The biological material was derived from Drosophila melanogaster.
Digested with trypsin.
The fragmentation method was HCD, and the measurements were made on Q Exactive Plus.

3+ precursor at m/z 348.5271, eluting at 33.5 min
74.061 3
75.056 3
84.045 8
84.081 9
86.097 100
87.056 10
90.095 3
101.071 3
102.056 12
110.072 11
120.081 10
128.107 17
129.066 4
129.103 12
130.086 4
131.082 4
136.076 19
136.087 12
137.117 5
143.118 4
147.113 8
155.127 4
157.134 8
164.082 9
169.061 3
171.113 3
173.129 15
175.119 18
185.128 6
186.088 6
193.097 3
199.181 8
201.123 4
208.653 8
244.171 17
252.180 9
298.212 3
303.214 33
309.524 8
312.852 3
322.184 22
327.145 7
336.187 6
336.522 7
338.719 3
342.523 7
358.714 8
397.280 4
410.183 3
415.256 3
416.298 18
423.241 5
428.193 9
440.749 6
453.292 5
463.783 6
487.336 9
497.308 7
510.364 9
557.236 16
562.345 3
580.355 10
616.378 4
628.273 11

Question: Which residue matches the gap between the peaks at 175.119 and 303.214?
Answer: Gap 128.095: lysine (K), residue mass 128.095.

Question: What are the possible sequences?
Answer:
1) [Delta:H(2)C(2)]-HYTEAIKR	very likely, 90%

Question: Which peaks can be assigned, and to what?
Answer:
mz,ion
74.06,imm. T
84.05,imm. E-H2O
84.08,imm. K-NH3
86.10,imm. L/I
102.06,imm. E
110.07,imm. H
136.08,imm. Y
136.09,a1
157.13,int. AI-CO
164.08,b1
175.12,y1
185.13,int. AI
208.65,y3²⁺
244.17,y4²⁺
303.21,y2
327.15,b2
342.52,prec-H2O³⁺
410.18,b3-H2O
416.30,y3
428.19,b3
440.75,y7²⁺
487.34,y4
557.24,b4
616.38,y5
628.27,b5

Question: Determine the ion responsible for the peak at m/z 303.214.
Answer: At m/z 303.214: y2, corresponding to the last 2 residues (KR), charge 1+.

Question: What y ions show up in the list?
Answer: y1, y2, y3, y4, y5 and y7.

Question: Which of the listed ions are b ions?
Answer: b1, b2, b3, b4 and b5.

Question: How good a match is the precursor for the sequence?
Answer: Calculated m/z: 348.5259; error: +3.3 ppm.